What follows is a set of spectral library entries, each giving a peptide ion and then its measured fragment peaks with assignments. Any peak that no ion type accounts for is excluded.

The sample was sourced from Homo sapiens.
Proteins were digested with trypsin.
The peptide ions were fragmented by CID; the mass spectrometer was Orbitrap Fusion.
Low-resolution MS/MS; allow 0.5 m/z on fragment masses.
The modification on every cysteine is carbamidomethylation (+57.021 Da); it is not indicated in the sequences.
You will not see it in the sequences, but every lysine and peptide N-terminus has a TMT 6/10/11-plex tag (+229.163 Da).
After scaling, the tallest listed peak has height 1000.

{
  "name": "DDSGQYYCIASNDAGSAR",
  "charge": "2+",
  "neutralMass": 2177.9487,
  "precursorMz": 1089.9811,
  "data": [[1718.78,1000,"b13"],[461.22,659,"y5"],[460.28,489,"b2"],[1058.36,468,"b7"],[848.29,458,"y9"],[1331.38,430,"b9"],[732.27,424,"b5"],[1402.52,384,"b10"],[1447.58,380,"y13"],[895.21,377,"b6"],[1284.34,360,"y12"],[1218.17,306,"b8"],[1121.17,298,"y11"],[1834.53,253,"y17"],[777.16,239,"y8"],[1701.77,206,"y16-H2O or b13-NH3"],[1632.69,183,"y15"],[1080.91,171,"prec-H2O++"],[961.26,159,"y10"],[867.18,123,"a6"],[1030.23,116,"a7"],[345.16,103,"b1"],[704.27,93,"a5"],[1448.60,93,"y13 isotope"],[1332.33,84,"b9 isotope"],[547.28,82,"b3"],[1219.27,80,"b8 isotope"],[1303.54,76,"a9"],[1190.27,74,"a8"],[1489.66,73,"b11"],[1285.25,73,"y12 isotope"],[1789.65,71,"b14"],[1122.10,66,"y11 isotope"],[1403.61,65,"b10 isotope"],[604.13,61,"b4"],[462.25,59,"y5 isotope"],[1816.52,53,"y17-H2O"],[1835.49,50,"y17 isotope"],[690.35,50,"y7"],[1558.61,49,"y14-NH3"],[1700.79,48,"b13-H2O"],[1817.45,47,"y17-H2O isotope"],[1040.35,46,"b7-H2O"]]
}
P(correct): 0.99